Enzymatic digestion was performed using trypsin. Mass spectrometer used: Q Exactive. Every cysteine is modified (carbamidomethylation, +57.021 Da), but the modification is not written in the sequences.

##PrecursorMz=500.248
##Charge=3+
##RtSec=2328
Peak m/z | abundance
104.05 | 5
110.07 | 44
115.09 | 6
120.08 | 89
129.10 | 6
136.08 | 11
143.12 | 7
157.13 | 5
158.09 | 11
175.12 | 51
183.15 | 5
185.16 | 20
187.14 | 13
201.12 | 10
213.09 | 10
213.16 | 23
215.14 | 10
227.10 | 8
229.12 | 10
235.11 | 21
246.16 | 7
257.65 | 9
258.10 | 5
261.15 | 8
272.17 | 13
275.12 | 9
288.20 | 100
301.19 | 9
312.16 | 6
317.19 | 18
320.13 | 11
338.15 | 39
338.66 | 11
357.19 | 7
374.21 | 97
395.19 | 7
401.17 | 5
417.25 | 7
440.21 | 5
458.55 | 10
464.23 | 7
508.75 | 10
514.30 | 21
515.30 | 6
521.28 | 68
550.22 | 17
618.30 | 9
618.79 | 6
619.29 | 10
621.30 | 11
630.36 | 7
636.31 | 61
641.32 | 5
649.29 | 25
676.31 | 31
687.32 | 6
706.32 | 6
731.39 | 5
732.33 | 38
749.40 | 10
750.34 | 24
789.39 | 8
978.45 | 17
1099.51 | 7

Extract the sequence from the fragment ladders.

The precursor at m/z 500.248, charge 3+, has a neutral mass of 1497.722 Da.

Start at 19.018 (water plus a proton) and follow the y series from the C-terminus:
y1 175.12: +156.10 = R
y2 246.16: +71.04 = A
y3 317.19: +71.03 = A
y4 374.21: +57.02 = G
y5 521.28: +147.07 = F
y6 636.31: +115.03 = D
y7 749.40: +113.09 = L/I
Interval from the last y ion to the full peptide (MH+): 749.33 = an unread stretch

b series (read from the N-terminus; start 1.007, a proton):
b? 338.15: +337.14 = an unread stretch
b? 550.22: +212.07 = a gap that may be D + P (this step gives no order)
b? 649.29: +99.07 = V
b? 750.34: +101.05 = T
b? 978.45: +228.11 = a gap that may be D + L/I, or E + V, or M + P (this step gives no order)

That gives <337.14><212.07>VTLDFGAAR; these steps do not settle the rest. Mass does not tell L from I, so L stands for either.

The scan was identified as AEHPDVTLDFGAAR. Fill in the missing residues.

AEH accounts for the 337.14 gap (calc. 337.139).
PD accounts for the 212.07 gap (calc. 212.080).
Its calculated mass is 1497.721 Da, and the precursor gives 1497.722.

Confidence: secure
Matched peaks:
m/z 374.21: y4+
m/z 120.08: F immonium
m/z 521.28: y5+
m/z 636.31: y6+
m/z 175.12: y1+
m/z 110.07: H immonium
m/z 338.15: b3+
m/z 732.33: b7-H2O+
m/z 649.29: b6+
m/z 750.34: b7+
m/z 317.19: y3+
m/z 978.45: b9+
m/z 550.22: b5+
m/z 187.14: internal TL-CO
m/z 621.30: a6+
m/z 158.09: y1-NH3+
m/z 320.13: b3-H2O+
m/z 201.12: internal VT
m/z 749.40: y7+
m/z 215.14: internal TL
m/z 229.12: internal LD
m/z 213.09: internal PD
m/z 618.30: y6-H2O+
m/z 261.15: y5++
m/z 246.16: y2+
m/z 357.19: y4-NH3+
m/z 312.16: internal PDV
m/z 641.32: y12-NH3++